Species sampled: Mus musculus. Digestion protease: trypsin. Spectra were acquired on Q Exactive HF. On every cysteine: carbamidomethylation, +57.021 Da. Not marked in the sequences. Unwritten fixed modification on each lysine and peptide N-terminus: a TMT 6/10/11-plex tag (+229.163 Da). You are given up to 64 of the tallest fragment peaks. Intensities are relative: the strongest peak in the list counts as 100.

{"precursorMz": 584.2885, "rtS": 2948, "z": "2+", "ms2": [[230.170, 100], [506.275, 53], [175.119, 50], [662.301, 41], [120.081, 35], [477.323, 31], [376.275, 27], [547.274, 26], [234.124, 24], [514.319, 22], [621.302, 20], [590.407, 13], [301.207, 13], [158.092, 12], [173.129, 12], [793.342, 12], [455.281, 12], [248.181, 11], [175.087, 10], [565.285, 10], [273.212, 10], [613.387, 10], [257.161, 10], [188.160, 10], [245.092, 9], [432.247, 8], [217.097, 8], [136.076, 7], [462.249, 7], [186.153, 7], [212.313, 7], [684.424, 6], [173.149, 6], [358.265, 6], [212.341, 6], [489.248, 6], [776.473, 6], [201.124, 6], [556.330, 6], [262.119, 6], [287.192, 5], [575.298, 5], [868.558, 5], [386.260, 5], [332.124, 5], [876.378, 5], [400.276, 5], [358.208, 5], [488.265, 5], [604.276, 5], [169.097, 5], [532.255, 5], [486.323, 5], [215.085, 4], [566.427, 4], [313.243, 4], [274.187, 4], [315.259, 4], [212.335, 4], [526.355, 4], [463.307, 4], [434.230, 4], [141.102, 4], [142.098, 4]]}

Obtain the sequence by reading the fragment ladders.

The precursor m/z of 584.2885 at charge 2+ translates to a neutral mass of 1166.562 Da.

From a start of water plus a proton (19.018), the y ions read from the C-terminal end:
y1 175.119: +156.101 = R
y2 274.187: +99.068 = V
y4 506.275: +232.088 = a gap, perhaps M + T
y5 621.302: +115.027 = a gap consistent with D
Delta mass, final y ion to intact peptide (MH+): 546.27 = a gap, perhaps M + W, after taking off the terminal +229.16

b series, N-terminal residue first, counted from a proton (1.007):
b1 301.207: +300.200 = A with the terminal +229.16
b2 432.247: +131.040 = M
b3 547.274: +115.027 = D
b4 662.301: +115.027 = a gap consistent with D
b5 793.342: +131.041 = M
Taking water and the last b ion from MH+ leaves 356.22 = an unresolved gap

Between the cleavages of b 793.342 and y 274.187, by the precursor mass: 101.05 = T

What the steps support is AMD[gap 115.027]MTVR; they leave the rest open.

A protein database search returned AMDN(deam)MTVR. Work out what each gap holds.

- N(deam): calculated 115.027, observed 115.027
Its calculated mass is 1166.563 Da, and the precursor gives 1166.562.

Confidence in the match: firm, 99%
Fragment ions: 158.092 (y1-NH3), 175.119 (y1), 230.170 (tag ion), 257.161 (y2-NH3), 273.212 (a1), 274.187 (y2), 301.207 (b1), 358.208 (y3-NH3), 432.247 (b2), 488.265 (y4-H2O), 489.248 (y4-NH3), 506.275 (y4), 547.274 (b3), 604.276 (y5-NH3), 621.302 (y5), 662.301 (b4), 793.342 (b5), 876.378 (b6-H2O)